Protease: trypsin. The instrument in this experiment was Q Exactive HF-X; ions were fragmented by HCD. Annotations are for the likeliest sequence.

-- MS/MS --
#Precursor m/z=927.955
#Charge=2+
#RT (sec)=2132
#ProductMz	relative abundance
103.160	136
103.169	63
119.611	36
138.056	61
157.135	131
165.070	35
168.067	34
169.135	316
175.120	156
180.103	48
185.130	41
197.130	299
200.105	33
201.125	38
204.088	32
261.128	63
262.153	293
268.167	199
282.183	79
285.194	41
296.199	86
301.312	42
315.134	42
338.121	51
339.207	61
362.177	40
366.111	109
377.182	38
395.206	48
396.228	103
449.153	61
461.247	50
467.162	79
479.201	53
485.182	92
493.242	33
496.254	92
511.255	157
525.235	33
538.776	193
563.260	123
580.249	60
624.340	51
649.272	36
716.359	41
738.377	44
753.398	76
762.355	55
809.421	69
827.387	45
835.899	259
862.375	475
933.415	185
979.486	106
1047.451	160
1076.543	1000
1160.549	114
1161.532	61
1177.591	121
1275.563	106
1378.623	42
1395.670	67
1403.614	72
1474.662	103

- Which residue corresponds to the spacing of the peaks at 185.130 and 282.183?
  Gap: 97.053 | Match: proline (P) | Residue mass: 97.053

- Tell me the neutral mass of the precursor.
  1853.895 Da, calculated as (m/z − 1.00728) × 2.

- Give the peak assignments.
  a2 at 157.135, y1 at 175.120, b2 at 185.130, y2 at 262.153, int. PVA at 268.167, b3 at 282.183, int. AQD at 315.134, y3 at 377.182, int. PVAQ at 396.228, int. PVAQD at 511.255, y4 at 563.260, int. PVAQDL at 624.340, y15-NH3²⁺ at 827.387, y15²⁺ at 835.899, y7 at 862.375, y8 at 933.415, y9 at 1047.451, y10 at 1160.549, y11 at 1275.563, y12 at 1403.614, y13 at 1474.662

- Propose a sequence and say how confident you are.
    AIPVAQDLNAPSDWDSR, 0.99

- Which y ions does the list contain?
  y1, y2, y3, y4, y7, y8, y9, y10, y11, y12, y13 and y15.

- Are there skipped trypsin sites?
  Zero missed sites.

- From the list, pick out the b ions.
  b2 and b3.

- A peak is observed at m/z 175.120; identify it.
  The annotation at m/z 175.120 is y1, which stands for the last residue (R), charge 1+.